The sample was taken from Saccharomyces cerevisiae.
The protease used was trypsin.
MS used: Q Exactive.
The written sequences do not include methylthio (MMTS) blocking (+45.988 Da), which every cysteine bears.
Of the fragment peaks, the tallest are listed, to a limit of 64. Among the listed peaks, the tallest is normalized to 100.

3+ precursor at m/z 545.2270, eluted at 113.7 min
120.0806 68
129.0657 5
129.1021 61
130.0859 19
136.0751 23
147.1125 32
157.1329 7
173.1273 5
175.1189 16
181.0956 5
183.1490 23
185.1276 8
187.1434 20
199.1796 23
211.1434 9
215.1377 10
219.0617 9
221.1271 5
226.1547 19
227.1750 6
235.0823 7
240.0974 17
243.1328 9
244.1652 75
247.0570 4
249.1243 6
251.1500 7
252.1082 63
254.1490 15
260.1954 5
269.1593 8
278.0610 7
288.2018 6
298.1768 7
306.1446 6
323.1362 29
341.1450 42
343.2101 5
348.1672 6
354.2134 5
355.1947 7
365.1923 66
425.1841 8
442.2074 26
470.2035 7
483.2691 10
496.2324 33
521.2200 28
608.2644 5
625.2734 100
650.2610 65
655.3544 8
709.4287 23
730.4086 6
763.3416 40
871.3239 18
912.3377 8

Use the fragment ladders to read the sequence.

With a charge of 3+, the precursor at m/z 545.2270 amounts to 1632.659 Da as a neutral molecule.

y series, C-terminal residue first, counted from water plus a proton (19.018):
y1 147.1125: +128.0947 = K
y2 244.1652: +97.0527 = P
y4 521.2200: +277.0548 = a gap that fits C(+45.99) + Q (order open)
y5 650.2610: +129.0410 = E
y6 763.3416: +113.0806 = L/I
y7 912.3377: +148.9961 = C(+45.99)
The whole peptide (MH+) lies 721.33 above the last y ion, matching a gap of unknown composition

Starting from a proton (1.007), the b series reads from the N-terminus:
b2 252.1082: +251.1009 = a gap that fits H + N (order open)
b3 365.1923: +113.0841 = L/I
b4 496.2324: +131.0401 = M
b5 625.2734: +129.0410 = E
b7 871.3239: +246.0505 = a gap that fits C(+45.99) + P, or D + M (order open)

Between the cleavages of b 625.2734 and y 912.3377, by the precursor mass: 97.06 = P

Combined: [251.1009]LMEPCLE[277.0548]PK. These steps give only the mass of each gap. Each L may be isoleucine.

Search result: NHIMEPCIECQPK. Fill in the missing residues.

NH weighs 251.102, for the gap of 251.1009.
C[Methylthio]Q weighs 277.055, for the gap of 277.0548.
The peptide's calculated mass is 1632.659 Da.

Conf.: 0.99
Fragment ions: 129.1021 is y_1-H2O, 130.0859 is y_1-NH3, 147.1125 is y_1, 215.1377 is int(IE-CO), 219.0617 is int(PC-CO), 226.1547 is y_2-H2O, 235.0823 is b_2-NH3, 243.1328 is int(IE), 244.1652 is y_2, 247.0570 is int(PC), 251.1500 is int(HI), 252.1082 is b_2, 278.0610 is int(CQ), 348.1672 is b_3-NH3, 354.2134 is y_3-H2O, 355.1947 is y_3-NH3, 365.1923 is b_3, 496.2324 is b_4, 521.2200 is y_4, 625.2734 is b_5, 650.2610 is y_5, 763.3416 is y_6, 871.3239 is b_7, 912.3377 is y_7